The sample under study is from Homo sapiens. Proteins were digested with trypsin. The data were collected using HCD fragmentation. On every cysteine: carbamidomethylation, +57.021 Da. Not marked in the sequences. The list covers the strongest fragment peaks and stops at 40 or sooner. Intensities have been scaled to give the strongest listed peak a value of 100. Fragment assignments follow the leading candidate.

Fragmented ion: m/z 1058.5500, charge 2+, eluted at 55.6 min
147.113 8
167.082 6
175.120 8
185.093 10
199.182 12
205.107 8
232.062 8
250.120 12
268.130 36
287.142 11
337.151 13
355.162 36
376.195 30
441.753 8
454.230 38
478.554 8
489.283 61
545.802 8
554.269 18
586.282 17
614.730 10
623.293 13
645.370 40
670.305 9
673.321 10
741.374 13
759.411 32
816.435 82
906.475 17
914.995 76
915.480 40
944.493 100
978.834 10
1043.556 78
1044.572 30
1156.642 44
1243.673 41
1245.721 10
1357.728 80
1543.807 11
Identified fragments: y1+ +R (175.120), y3+ +NS (376.195), y4+ +L (489.283), y6+ +GV (645.370), y7+ +N (759.411), y8+ +G (816.435), y9+ +Q (944.493), y10+ +V (1043.556), y11+ +L (1156.642), y12+ +S (1243.673), y13+ +N (1357.728), y15+ +SV (1543.807), y18++ +PST (914.995), y18-NH3++ (906.475), b7-H2O+ (741.374), internal PS-H2O (167.082), internal PS (185.093), internal PSTSVN (586.282)
Peptide matches:
#1 [Carbamyl]-MLPSTSVNSLVQGNGVLNSR (0.99)
Intensity explained: 68%
Cleavages seen: 13 of 19
Organism: Homo sapiens
Measured neutral mass: 2115.085 Da